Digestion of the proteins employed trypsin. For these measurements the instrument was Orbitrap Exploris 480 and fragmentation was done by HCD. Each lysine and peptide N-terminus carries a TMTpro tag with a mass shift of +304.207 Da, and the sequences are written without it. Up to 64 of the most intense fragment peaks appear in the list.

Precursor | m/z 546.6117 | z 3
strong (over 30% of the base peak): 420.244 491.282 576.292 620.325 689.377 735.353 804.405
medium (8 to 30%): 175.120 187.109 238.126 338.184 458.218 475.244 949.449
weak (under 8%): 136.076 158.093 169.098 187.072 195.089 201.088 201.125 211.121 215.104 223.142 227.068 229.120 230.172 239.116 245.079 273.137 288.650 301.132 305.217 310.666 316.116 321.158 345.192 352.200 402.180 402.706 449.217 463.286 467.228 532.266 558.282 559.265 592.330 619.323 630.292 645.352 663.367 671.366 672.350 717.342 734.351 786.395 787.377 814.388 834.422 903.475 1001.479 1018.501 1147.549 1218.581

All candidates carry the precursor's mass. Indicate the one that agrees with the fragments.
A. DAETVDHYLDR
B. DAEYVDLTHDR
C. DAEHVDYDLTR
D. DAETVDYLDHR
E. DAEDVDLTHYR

Choice E (DAEDVDLTHYR). Number of matched b and y ions: 7 for A, 7 for B, 7 for C, 7 for D and 20 for E.

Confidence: 99%
Identified fragments:
735.35 → b4
804.41 → y6
576.29 → y4
491.28 → b2
689.38 → y5
620.33 → b3
420.24 → b1
475.24 → y3
949.45 → b6
175.12 → y1
338.18 → y2
187.11 → int DV-CO
238.13 → y3^2
458.22 → y3-NH3
239.12 → int TH
201.13 → int DL-CO
288.65 → y4^2
903.48 → y7
1018.50 → y8
592.33 → a3
321.16 → y2-NH3
215.10 → int DV
787.38 → y6-NH3
463.29 → a2
786.40 → y6-H2O
717.34 → b4-H2O
834.42 → b5
559.27 → y4-NH3
301.13 → int HY
558.28 → y4-H2O
672.35 → y5-NH3
671.37 → y5-H2O
402.71 → y6^2
273.14 → int HY-CO
227.07 → int ED-H2O
305.22 → whole tag
402.18 → int THY
158.09 → y1-NH3
245.08 → int ED
352.20 → int LTH
229.12 → int DL
1147.55 → y9
467.23 → int DLTH
136.08 → imm(Y)
1218.58 → y10
201.09 → int AE
345.19 → y5^2
316.12 → int AED
1001.48 → y8-NH3
211.12 → int TH-CO